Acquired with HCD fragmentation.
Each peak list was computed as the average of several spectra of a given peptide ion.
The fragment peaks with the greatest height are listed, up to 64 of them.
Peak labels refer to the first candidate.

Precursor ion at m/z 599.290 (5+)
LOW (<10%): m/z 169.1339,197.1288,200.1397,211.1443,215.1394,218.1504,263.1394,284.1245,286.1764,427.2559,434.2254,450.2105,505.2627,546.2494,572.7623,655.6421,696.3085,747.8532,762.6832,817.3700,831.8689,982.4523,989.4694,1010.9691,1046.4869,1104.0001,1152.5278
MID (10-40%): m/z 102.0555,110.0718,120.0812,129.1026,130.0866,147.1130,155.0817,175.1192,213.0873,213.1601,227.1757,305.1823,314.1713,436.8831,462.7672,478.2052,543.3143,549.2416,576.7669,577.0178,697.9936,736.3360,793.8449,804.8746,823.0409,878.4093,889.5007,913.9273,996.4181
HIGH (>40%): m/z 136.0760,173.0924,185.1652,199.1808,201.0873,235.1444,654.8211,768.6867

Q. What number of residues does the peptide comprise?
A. It contains 27 residues.

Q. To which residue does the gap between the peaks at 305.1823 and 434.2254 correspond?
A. Taking the difference yields 129.0431, in agreement with glutamate (E), residue mass 129.0426.

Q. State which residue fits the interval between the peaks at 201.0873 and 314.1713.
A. Observed difference: 113.0840. Matching residue: leucine or isoleucine (L/I). Residue mass: 113.0841.

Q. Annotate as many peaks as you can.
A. {"147.11": "y1 +K", "218.15": "y2 +A", "305.18": "y3 +S", "434.23": "y4 +E", "505.26": "y5 +A", "989.47": "y9", "654.82": "y11^2+ +YR", "436.88": "y11^3+", "747.85": "y13^2+ +AD", "804.87": "y14^2+ +N", "878.41": "y15^2+ +F", "913.93": "y16^2+ +A", "982.45": "y17^2+ +H", "1010.97": "y18^2+ +G", "1046.49": "y19^2+ +A", "697.99": "y19^3+", "1104.00": "y20^2+ +D", "736.34": "y20^3+", "1152.53": "y21^2+ +P", "768.69": "y21^3+", "823.04": "y22^3+ +Y", "201.09": "b2 +AE", "314.17": "b3 +I", "427.26": "b4 +I", "129.10": "y1-18", "130.09": "y1-17", "200.14": "y2-18", "173.09": "a2", "286.18": "a3", "185.17": "internal IV-28", "199.18": "internal II-28", "213.09": "internal PD", "213.16": "internal IV", "227.18": "internal II", "235.14": "internal VY-28", "263.14": "internal VY", "284.12": "internal PDA", "478.21": "internal PDAGH", "549.24": "internal PDAGHA", "102.06": "imm. E", "110.07": "imm. H", "120.08": "imm. F", "136.08": "imm. Y"}

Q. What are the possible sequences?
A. AEIIVYPDAGHAFNADYRPSYHAESAK, probability 99%

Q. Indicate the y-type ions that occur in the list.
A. y1, y2, y3, y4, y5, y9, y11, y13, y14, y15, y16, y17, y18, y19, y20, y21 and y22.

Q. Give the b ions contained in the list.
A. b2, b3 and b4.

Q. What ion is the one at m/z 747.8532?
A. The ion observed at m/z 747.8532 is y13^2+. It represents the last 13 residues (ADYRPSYHAESAK), charge 2+.